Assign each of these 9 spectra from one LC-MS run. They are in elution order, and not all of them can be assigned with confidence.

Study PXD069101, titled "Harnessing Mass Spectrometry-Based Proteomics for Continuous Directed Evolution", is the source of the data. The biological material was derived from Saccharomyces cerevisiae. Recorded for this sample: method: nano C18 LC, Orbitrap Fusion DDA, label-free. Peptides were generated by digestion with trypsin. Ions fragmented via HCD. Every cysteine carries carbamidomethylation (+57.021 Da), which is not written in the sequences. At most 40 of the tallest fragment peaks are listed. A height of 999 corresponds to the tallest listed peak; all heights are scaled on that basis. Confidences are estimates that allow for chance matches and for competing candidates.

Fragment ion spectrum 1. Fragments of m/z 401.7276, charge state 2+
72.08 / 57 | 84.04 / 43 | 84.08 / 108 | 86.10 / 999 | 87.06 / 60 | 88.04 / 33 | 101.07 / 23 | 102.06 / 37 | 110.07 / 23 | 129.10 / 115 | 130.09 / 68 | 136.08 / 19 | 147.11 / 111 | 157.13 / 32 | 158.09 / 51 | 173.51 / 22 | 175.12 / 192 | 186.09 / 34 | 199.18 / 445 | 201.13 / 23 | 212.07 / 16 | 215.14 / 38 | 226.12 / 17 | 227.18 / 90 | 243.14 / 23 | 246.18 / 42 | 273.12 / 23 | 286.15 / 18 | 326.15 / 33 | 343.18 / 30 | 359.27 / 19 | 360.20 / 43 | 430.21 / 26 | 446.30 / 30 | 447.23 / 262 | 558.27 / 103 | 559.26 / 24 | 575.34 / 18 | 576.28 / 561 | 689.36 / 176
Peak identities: 175.12 = y1 | 360.20 = y3 | 447.23 = y4 | 576.28 = y5 | 689.36 = y6 | 227.18 = b2 | 158.09 = y1-NH3 | 286.15 = y2-NH3 | 343.18 = y3-NH3 | 430.21 = y4-NH3 | 558.27 = y5-H2O | 559.26 = y5-NH3 | 199.18 = a2 | 186.09 = int. GQ | 215.14 = int. LE-CO | 243.14 = int. LE | 273.12 = int. SGQ | 84.04 = Imm-E-H2O | 86.10 = Imm-L/I | 101.07 = Imm-Q | 102.06 = Imm-E
Candidate peptides:
#1 LLESGQR	0.99

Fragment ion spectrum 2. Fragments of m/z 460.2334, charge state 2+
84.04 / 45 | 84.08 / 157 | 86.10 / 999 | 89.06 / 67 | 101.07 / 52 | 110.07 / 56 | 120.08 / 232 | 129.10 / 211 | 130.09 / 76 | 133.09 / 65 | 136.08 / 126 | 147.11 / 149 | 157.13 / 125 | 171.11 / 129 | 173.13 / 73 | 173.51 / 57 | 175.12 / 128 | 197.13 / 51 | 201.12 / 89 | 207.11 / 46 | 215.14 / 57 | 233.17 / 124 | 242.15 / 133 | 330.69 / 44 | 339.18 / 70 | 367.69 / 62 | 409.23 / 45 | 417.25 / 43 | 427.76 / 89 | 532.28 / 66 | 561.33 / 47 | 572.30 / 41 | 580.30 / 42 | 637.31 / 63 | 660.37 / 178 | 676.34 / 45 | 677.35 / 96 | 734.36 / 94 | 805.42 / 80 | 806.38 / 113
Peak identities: 147.11 = y1 | 806.38 = y6 | 201.12 = b2 | 129.10 = y1-H2O | 130.09 = y1-NH3 | 173.13 = a2 | 84.04 = Imm-E-H2O | 84.08 = Imm-K-NH3 | 86.10 = Imm-L/I | 101.07 = Imm-Q
Candidate peptides:
#1 LSQEWEK	0.95

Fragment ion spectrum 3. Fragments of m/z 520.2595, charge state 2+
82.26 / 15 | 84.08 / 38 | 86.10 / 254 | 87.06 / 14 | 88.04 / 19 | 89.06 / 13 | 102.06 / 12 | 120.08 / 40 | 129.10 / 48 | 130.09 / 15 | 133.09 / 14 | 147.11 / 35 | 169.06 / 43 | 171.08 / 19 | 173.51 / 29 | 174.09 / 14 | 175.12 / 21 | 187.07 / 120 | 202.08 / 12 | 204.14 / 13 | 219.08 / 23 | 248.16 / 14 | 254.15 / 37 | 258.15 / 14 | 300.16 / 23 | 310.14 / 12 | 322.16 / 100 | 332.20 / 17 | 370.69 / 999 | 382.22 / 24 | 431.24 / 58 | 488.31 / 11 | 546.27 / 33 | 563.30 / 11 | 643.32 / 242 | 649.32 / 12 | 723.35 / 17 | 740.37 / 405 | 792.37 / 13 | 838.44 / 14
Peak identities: 147.11 = y1 | 248.16 = y2 | 838.44 = y7 | 202.08 = b2 | 129.10 = y1-H2O | 130.09 = y1-NH3 | 87.06 = a1 | 174.09 = a2 | 84.08 = Imm-K-NH3 | 86.10 = Imm-L/I | 102.06 = Imm-E | 120.08 = Imm-F
Candidate peptides:
#1 NSSNEFLTK	0.90
Probably co-isolated: EGIPPDQQR (2+, m/z 520.27): 175.12 = y1 | 187.07 = b2 | 300.16 = b3 | 431.24 = y3 | 546.27 = y4 | 643.32 = y5 | 740.37 = y6

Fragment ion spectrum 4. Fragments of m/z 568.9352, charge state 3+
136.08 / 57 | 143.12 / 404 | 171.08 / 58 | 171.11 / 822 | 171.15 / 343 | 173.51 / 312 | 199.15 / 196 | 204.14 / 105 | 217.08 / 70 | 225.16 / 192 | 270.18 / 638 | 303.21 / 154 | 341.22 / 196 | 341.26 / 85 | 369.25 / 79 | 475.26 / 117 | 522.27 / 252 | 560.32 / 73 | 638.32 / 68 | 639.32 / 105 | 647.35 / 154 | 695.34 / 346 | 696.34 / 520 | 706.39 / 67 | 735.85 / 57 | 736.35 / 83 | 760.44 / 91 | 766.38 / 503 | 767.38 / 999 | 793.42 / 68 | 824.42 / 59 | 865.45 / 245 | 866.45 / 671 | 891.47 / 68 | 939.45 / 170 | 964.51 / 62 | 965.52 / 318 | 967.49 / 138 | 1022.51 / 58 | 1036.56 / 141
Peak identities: 560.32 = y5 | 647.35 = y6 | 760.44 = y7 | 891.47 = y8 | 1022.51 = y9 | 217.08 = b2 | 735.85 = y13-H2O++ | 736.35 = y13-NH3++
Candidate peptides:
#1 TDQNSHMMLSGNLTR	0.90

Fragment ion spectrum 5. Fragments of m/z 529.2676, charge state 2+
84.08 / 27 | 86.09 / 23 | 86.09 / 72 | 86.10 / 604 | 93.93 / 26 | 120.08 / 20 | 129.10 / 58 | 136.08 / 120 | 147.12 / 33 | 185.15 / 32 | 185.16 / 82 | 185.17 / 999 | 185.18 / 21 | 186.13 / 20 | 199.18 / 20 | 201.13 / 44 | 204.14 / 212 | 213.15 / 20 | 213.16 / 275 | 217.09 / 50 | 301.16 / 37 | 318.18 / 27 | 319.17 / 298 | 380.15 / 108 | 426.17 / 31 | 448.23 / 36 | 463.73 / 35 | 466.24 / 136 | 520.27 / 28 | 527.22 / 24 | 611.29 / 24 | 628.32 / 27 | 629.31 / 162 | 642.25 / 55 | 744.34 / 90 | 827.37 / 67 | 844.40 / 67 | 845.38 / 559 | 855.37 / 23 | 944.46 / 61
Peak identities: 147.12 = y1 | 84.08 = Imm-K-NH3 | 86.10 = Imm-L/I | 136.08 = Imm-Y
Candidate peptides:
#1 YNLDIYEK	0.60

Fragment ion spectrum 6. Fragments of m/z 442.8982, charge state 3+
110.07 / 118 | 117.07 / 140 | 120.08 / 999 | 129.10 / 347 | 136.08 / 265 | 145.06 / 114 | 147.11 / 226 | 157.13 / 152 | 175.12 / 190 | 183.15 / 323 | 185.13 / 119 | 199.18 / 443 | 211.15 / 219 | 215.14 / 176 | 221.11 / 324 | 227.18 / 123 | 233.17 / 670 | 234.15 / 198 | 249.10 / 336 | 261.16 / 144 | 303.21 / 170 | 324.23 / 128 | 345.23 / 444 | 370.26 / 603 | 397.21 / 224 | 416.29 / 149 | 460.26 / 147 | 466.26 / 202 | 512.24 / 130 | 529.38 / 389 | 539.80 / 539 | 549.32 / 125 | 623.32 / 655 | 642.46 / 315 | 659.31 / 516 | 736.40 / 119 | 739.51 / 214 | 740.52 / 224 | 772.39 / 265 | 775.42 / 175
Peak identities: 175.12 = y1 | 549.32 = y4 | 775.42 = y6 | 466.26 = y7++ | 539.80 = y8++ | 249.10 = b2 | 221.11 = a2 | 110.07 = Imm-H | 120.08 = Imm-F
Candidate peptides:
#1 (pyro)-QHFRPEFLNR	0.99
Probably co-isolated: GSPLLIGVK (2+, m/z 442.29): 145.06 = b2 | 147.11 = y1 | 303.21 = y3 | 416.29 = y4 | 529.38 = y5 | 642.46 = y6 | 739.51 = y7

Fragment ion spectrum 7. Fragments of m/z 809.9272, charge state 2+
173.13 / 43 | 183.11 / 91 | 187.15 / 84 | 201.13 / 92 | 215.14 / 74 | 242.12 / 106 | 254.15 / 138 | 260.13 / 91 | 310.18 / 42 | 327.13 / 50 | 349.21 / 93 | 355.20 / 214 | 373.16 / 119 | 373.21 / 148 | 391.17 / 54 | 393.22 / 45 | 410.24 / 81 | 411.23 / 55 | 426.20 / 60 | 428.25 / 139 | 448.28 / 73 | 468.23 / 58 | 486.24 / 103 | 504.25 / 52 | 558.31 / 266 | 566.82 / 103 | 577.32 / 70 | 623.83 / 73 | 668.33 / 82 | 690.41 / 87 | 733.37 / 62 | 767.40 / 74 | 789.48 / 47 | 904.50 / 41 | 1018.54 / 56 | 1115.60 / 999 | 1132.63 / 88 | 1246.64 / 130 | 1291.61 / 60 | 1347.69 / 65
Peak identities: 468.23 = y8++
Candidate peptides:
#1 LIETVQTIDSADWK	0.60

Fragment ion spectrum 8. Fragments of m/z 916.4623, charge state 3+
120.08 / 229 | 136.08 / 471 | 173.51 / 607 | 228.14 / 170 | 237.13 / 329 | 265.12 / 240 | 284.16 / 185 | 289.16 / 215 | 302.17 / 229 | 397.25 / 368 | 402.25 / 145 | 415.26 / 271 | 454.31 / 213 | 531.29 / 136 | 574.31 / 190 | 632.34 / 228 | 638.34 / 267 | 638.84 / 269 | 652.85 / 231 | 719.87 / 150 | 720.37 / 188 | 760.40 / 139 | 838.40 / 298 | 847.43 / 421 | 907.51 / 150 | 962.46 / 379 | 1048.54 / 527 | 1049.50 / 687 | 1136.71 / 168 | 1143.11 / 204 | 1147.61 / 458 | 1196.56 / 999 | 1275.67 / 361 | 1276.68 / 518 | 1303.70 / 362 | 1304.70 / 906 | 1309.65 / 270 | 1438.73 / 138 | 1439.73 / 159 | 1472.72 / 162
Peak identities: 289.16 = y2 | 402.25 = y3 | 531.29 = y4 | 632.34 = y5 | 760.40 = y6 | 847.43 = y7 | 962.46 = y8 | 1049.50 = y9 | 1196.56 = y10 | 1309.65 = y11 | 1472.72 = y12 | 838.40 = b7 | 1048.54 = b9 | 1147.61 = b10 | 574.31 = b10++ | 1275.67 = b11 | 638.34 = b11++ | 1438.73 = b12 | 719.87 = b12++ | 228.14 = int. VQ | 120.08 = Imm-F | 136.08 = Imm-Y | 638.84 = b11++ iso1 | 720.37 = b12++ iso1 | 1276.68 = b11 iso1 | 1439.73 = b12 iso1
Candidate peptides:
#1 IIEEHDTPLVQYIFSDSQTEINR	0.99

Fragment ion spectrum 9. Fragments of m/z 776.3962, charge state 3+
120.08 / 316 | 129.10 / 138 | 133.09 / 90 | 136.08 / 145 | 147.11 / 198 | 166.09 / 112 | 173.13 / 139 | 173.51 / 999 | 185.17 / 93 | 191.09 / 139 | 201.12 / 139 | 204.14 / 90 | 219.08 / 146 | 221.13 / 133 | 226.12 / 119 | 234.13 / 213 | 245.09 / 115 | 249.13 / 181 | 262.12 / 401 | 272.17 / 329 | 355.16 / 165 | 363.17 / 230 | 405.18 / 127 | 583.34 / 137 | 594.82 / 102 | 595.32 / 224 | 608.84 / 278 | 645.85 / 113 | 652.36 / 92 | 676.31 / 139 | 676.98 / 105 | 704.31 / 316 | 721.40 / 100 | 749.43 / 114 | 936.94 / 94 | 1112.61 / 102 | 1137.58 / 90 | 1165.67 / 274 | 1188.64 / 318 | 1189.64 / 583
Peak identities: 147.11 = y1 | 1165.67 = y10 | 583.34 = y10++ | 219.08 = b2 | 129.10 = y1-H2O | 226.12 = b3-CH4SO | 191.09 = a2 | 262.12 = a3 | 120.08 = Imm-F
Candidate peptides:
#1 M(ox)AAFM(ox)ALQHEPPLPIWSLDK	0.60